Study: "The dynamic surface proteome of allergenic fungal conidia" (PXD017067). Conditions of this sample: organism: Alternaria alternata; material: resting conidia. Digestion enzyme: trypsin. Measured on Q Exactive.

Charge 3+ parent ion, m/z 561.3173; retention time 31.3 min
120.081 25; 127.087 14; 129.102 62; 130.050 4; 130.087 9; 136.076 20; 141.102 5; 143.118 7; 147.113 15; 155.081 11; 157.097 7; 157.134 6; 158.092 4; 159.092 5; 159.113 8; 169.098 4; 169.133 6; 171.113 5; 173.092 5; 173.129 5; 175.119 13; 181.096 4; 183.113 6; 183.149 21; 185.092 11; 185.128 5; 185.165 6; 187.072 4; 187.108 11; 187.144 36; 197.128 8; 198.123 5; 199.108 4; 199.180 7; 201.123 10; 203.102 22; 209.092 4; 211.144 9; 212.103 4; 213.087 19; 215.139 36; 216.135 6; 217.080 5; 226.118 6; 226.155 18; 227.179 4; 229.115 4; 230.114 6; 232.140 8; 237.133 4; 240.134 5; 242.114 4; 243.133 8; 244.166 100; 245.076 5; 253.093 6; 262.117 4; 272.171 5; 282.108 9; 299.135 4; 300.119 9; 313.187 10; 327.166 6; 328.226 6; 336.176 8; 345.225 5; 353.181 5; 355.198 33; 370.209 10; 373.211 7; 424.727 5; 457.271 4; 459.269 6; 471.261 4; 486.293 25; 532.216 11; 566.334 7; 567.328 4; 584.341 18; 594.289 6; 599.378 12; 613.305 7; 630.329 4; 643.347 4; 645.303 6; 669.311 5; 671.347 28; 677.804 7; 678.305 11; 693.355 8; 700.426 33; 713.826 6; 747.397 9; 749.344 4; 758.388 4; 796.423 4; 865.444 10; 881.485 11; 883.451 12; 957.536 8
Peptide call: GPSKTLPDSVTIIEPK
Certainty: 99%
Alternative assignments: n/a
Calculated monoisotopic mass: 1680.9298 Da; Mass error: +0.2 ppm; Explained intensity: 43%; Cleavages seen: 13 of 15; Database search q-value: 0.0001; Protein: 40S ribosomal protein S3 (AA0117_g7188, A0A177DVM2); Specificity: one end was not made by the enzyme; Residues the ladder does not order: G1-P2, P7-D8
Peaks accounted for:
mz,ion
127.087,a2
129.102,y1-H2O
130.087,y1-NH3
147.113,y1
155.081,b2
187.108,y3++
226.155,y2-H2O
242.114,b3
244.166,y2
282.108,int PDS-H2O
300.119,int PDS
313.187,int PSK
328.226,int TII
353.181,b4-NH3
355.198,y3-H2O
370.209,b4
373.211,y3
471.261,b5
486.293,y4
566.334,b6-H2O
584.341,b6
599.378,y5
700.426,y6
796.423,b8
865.444,b9-H2O
883.451,b9